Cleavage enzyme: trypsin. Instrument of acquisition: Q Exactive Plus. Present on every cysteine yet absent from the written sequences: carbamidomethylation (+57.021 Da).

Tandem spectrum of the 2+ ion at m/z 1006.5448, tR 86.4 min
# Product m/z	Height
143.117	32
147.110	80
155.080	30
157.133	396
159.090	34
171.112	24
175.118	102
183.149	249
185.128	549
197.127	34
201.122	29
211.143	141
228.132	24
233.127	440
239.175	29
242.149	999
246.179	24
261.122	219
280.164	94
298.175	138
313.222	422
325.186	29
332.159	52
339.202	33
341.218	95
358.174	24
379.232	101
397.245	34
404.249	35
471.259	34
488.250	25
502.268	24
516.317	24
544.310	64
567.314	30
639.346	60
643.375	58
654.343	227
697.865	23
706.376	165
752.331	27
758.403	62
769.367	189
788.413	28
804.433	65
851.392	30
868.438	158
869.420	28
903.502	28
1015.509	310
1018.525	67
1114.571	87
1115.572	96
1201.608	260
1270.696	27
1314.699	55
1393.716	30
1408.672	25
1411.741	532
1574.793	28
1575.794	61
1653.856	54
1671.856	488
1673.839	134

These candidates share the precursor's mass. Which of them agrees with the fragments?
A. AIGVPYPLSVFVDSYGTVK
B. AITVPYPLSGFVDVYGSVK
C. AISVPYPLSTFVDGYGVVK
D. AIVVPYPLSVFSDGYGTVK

It is A, AIGVPYPLSVFVDSYGTVK. How many b and y ions match? 18 for A, 3 for B, 3 for C and 6 for D.

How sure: 0.99
Fragment annotation:
- y1, 147.110
- y2, 246.179
- y4, 404.249
- y5, 567.314
- y6, 654.343
- y7, 769.367
- y8, 868.438
- y9, 1015.509
- y10, 1114.571
- y11, 1201.608
- y12, 1314.699
- y13, 1411.741
- y13 2+, 706.376
- y14, 1574.793
- y15, 1671.856
- b2, 185.128
- b3, 242.149
- b4, 341.218
- y13-H2O, 1393.716
- y13-NH3 2+, 697.865
- y15-H2O, 1653.856
- a2, 157.133
- a4, 313.222
- internal-IG-CO, 143.117
- internal-IG, 171.112
- internal-PL-CO, 183.149
- internal-VP, 197.127
- internal-LS, 201.122
- internal-PL, 211.143
- internal-PY-CO, 233.127
- internal-PY, 261.122
- internal-PLS-H2O, 280.164
- internal-PLS, 298.175
- internal-PYP, 358.174
- internal-PLSV, 397.245
- internal-PYPL, 471.259
- internal-PLSVF, 544.310
- internal-PLSVFV, 643.375
- y10 13C, 1115.572